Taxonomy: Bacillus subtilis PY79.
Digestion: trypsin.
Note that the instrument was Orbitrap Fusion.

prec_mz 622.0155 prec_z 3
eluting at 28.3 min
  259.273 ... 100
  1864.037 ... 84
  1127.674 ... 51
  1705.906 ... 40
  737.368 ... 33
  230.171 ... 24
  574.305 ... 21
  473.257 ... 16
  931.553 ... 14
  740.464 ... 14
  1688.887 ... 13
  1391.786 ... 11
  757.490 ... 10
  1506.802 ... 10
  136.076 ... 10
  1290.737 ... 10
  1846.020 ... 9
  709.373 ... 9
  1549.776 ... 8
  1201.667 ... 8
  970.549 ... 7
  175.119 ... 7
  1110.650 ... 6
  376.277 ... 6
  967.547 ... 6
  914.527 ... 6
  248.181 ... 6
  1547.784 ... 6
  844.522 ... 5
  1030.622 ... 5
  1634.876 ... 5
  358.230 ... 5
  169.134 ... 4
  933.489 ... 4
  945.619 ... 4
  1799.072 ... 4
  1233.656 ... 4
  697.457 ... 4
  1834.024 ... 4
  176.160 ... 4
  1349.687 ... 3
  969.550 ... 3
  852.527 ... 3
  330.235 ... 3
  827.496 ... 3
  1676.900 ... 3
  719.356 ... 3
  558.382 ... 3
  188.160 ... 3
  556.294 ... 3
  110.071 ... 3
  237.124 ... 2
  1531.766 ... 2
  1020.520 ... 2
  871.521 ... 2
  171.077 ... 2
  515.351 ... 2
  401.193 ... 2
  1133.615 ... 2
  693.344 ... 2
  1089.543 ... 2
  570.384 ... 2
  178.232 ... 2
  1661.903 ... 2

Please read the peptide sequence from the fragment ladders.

Precursor: m/z 622.0155; charge: 3+; neutral mass: 1863.025 Da.

We read the y series from the C-terminus, starting from water plus a proton (19.018):
y1 175.119: +156.101 = R
y(n) 757.490: +582.371 = a gap of unknown composition
y(n) 844.522: +87.032 = S
y(n) 931.553: +87.031 = S
y(n) 1030.622: +99.069 = V
y(n) 1127.674: +97.052 = P
y(n) 1290.737: +163.063 = Y
y(n) 1391.786: +101.049 = T
y(n) 1506.802: +115.016 = D
Gap from the last y ion to MH+: 357.23 = Q with the terminal +229.16

From a start of one proton (1.007), the b ions read from the N-terminal end:
b1 358.230: +357.223 = Q with the terminal +229.16
b2 473.257: +115.027 = D
b3 574.305: +101.048 = T
b4 737.368: +163.063 = Y
b6 933.489: +196.121 = maybe P + V; order not shown
b7 1020.520: +87.031 = S

So far the sequence reads (tmt)-QDTYPVSS[gap 582.371]R, with masses in place of the unread parts.

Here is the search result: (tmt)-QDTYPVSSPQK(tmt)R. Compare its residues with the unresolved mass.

PQK(tmt) accounts for the 582.371 gap (calc. 582.369).
The peptide's calculated mass is 1863.026 Da.

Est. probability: 0.99
Peak annotations:
y1: 175.12
y4: 757.49
y5: 844.52
y6: 931.55
y7: 1030.62
y8: 1127.67
y9: 1290.74
y10: 1391.79
y11: 1506.80
b1: 358.23
b2: 473.26
b3: 574.31
b4: 737.37
b6: 933.49
b7: 1020.52
y2-NH3: 515.35
y4-NH3: 740.46
y5-NH3: 827.50
y6-NH3: 914.53
y8-NH3: 1110.65
b3-H2O: 556.29
b4-H2O: 719.36
b8-H2O: 1089.54
a1: 330.24
a4: 709.37
p: 1864.04
imm(Y): 136.08
intact tag: 230.17